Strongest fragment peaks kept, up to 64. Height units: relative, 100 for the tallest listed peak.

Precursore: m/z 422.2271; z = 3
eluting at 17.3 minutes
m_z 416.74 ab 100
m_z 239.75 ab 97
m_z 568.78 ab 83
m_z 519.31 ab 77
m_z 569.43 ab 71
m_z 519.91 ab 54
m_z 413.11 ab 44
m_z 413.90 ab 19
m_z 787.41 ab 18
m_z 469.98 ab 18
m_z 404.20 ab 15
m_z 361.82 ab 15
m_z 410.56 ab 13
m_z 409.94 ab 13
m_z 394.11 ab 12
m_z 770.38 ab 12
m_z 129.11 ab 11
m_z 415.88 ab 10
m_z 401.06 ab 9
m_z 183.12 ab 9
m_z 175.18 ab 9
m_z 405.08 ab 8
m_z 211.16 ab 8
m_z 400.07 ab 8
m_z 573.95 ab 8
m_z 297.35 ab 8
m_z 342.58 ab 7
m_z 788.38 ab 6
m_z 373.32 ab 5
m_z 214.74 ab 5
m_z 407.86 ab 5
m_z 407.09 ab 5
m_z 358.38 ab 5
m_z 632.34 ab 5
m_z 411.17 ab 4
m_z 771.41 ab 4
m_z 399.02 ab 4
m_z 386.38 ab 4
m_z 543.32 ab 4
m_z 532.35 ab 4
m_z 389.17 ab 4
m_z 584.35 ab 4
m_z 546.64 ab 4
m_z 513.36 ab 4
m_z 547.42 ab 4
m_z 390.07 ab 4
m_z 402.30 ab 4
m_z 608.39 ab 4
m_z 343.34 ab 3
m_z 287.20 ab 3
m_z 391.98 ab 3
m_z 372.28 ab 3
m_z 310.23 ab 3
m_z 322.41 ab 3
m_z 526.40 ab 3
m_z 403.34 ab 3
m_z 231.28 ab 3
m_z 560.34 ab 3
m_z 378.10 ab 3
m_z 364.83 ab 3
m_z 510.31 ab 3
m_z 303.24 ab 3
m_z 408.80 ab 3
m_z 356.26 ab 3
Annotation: [(175.18, "y1+ +R"), (239.75, "y3++ +FR"), (361.82, "y5++ +ED"), (469.98, "y7++ +SE"), (519.31, "y8++ +V"), (568.78, "y9++ +V"), (543.32, "b5+"), (787.41, "b7+ +ED"), (394.11, "b7++"), (770.38, "b7-NH3+"), (771.41, "b7-NH3+ M+1"), (788.38, "b7+ M+1")]
Peptide call: KVVSEEDFRR - secure
Calculated monoisotopic mass: 1263.6571 Da | Mass error: +1.8 ppm | Matched intensity: 40% | Cleavages seen: 6 of 9 | Precursor neutral mass: 1263.659 Da

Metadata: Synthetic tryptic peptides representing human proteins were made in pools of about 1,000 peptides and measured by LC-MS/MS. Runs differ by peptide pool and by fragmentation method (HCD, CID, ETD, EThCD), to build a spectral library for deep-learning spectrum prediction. Recorded for this sample: run type: standard; material: synthetic tryptic peptide pool. Recorded with CID fragmentation (instrument: Orbitrap Fusion ETD). The fragment scans are low resolution (about ±0.5 m/z). The peptides are synthetic standards.